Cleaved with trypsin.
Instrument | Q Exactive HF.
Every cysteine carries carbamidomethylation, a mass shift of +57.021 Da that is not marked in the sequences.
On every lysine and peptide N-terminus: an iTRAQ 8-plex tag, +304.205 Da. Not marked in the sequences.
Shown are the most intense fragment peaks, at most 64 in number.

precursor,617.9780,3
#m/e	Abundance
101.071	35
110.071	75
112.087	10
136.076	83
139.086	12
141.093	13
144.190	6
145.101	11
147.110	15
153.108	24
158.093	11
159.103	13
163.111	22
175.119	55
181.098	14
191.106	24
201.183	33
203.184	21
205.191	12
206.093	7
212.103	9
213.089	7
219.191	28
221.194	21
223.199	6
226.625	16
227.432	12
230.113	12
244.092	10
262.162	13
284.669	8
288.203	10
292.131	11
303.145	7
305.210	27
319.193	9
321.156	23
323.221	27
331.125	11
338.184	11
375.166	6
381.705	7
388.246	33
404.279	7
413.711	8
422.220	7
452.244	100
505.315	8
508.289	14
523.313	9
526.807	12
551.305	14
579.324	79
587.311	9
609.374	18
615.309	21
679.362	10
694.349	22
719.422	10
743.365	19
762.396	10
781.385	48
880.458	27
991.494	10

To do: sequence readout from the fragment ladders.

The 3+ precursor ion, m/z 617.9780, has neutral mass 1850.912 Da.

Reading the y ions from the C-terminus, with water plus a proton (19.018) as the start:
y1 175.119: +156.101 = R
y2 338.184: +163.065 = Y
y4 508.289: +170.105 = a gap, perhaps A + V, or G + L/I
y5 579.324: +71.035 = A
y6 694.349: +115.025 = D
y7 781.385: +87.036 = S
y8 880.458: +99.073 = V
From the last y ion to the intact peptide (MH+): 971.46 = unidentified residues

b ladder from the N-terminus, baseline proton = 1.007:
b1 452.244: +451.237 = M(+15.99) with the terminal +304.21
b2 615.309: +163.065 = Y
b3 743.365: +128.056 = Q

Across the two ladders, b 743.365 to the complement of y 880.458: 229.10 = a gap, perhaps Q + T

That gives M(+15.99)YQ[gap 229.10]VSDA[gap 170.105]YR; these steps do not settle the rest.

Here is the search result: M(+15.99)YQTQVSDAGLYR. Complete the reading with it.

- TQ: calculated 229.106, observed 229.10
- GL: calculated 170.106, observed 170.105
The whole peptide comes to 1850.914 Da, against 1850.912 measured.

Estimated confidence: 0.99
Fragment matches:
ion	m/z
imm. Q	101.071
imm. R-NH3	112.087
imm. Y	136.076
y1-NH3+	158.093
y1+	175.119
int QT-H2O	212.103
int QT	230.113
int DAG	244.092
int YQ	292.131
intact tag	305.210
y2-NH3+	321.156
int SDAG	331.125
y2+	338.184
b1+	452.244
y4+	508.289
y5+	579.324
a2+	587.311
b2+	615.309
y6+	694.349
b3+	743.365
y7+	781.385
y8+	880.458
y9-NH3+	991.494